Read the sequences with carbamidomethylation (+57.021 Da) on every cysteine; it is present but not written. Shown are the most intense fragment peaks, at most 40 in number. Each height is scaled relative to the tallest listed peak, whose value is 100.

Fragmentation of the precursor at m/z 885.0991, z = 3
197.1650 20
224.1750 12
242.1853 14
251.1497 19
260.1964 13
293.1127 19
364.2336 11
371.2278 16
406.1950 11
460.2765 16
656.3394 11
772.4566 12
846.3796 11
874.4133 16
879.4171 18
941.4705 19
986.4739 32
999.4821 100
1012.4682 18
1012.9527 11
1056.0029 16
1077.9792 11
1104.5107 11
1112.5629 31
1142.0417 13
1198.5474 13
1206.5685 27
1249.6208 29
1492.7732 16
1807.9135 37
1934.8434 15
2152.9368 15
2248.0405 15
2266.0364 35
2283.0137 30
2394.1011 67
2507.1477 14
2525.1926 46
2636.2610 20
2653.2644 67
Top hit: KLEGDSTDLSDQIAELQAQIAELK + a calcium ion in place of two protons (+37.947 Da) (site open)
Estimated confidence: low
Observed mass: 2652.275 Da
Fragment annotation:
260.20: y2
460.28: y4
772.46: y7
1492.77: y13
1807.91: y16
1056.00: y19^2+
1142.04: y21^2+
1206.57: y22^2+
2525.19: y23
242.19: b2
371.23: b3
846.38: b8
2394.10: b22
2507.15: b23
1104.51: y20-18^2+
2266.04: y21-17
224.18: b2-18
941.47: b9-18
1934.84: b18-18
2248.04: b21-17
879.42: precursor-17^3+

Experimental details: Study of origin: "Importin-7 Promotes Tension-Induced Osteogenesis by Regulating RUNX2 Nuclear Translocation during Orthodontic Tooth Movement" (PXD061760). The sample was taken from Rattus norvegicus. The sample: material: bone marrow mesenchymal stem cells (lysate); pull-down: anti-IPO7 antibody; extract: immunoprecipitate. The proteins had been digested by trypsin. The experiment used Q Exactive as its mass spectrometer. The software merged each recognised isotope cluster into one peak at charge 1.